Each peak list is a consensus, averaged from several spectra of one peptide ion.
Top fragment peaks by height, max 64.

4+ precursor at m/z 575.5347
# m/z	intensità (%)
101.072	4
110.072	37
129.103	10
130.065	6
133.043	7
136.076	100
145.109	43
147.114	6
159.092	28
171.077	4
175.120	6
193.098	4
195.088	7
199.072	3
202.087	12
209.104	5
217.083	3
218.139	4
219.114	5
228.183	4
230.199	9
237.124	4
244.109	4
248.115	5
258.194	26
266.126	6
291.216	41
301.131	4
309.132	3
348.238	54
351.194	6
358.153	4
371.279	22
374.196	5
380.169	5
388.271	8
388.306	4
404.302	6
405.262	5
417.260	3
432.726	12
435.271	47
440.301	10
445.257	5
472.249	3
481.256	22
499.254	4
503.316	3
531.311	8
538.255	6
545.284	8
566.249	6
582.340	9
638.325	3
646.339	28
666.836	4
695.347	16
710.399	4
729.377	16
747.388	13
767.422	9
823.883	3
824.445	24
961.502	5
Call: [iTRAQ4plex]-IIC[Carbamidomethyl]DTYGGWGAHGGGAFSGK[iTRAQ4plex]
Match confidence: firm
Modified residues: an iTRAQ 4-plex tag on the N-terminus, carbamidomethylation on C3 and an iTRAQ 4-plex tag on K20
Explained intensity: 82%
Explained peaks: 110.072 -> immonium H | 133.043 -> immonium C(cam) | 136.076 -> immonium Y | 145.109 -> tag ion | 159.092 -> immonium W | 195.088 -> int HG | 199.072 -> int DT-H2O | 209.104 -> int AH | 217.083 -> int DT | 218.139 -> y3++ | 219.114 -> int AF | 230.199 -> a1 | 244.109 -> int GW | 258.194 -> b1 | 266.126 -> int GAH | 291.216 -> y1 | 301.131 -> int GGW | 309.132 -> int HGGG | 348.238 -> y2 | 358.153 -> int GGWG | 371.279 -> b2 | 417.260 -> y3-H2O | 435.271 -> y3 | 472.249 -> y9-H2O++ | 481.256 -> y9++ | 503.316 -> a3 | 531.311 -> b3 | 545.284 -> y11++ | 582.340 -> y4 | 638.325 -> y12++ | 646.339 -> b4 | 666.836 -> y13++ | 695.347 -> y14++ | 710.399 -> y6 | 729.377 -> b5-H2O | 747.388 -> b5 | 767.422 -> y7 | 823.883 -> b15++ | 824.445 -> y8 | 961.502 -> y9

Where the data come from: Source organism: Plasmodium falciparum. Which fragmentation method? HCD.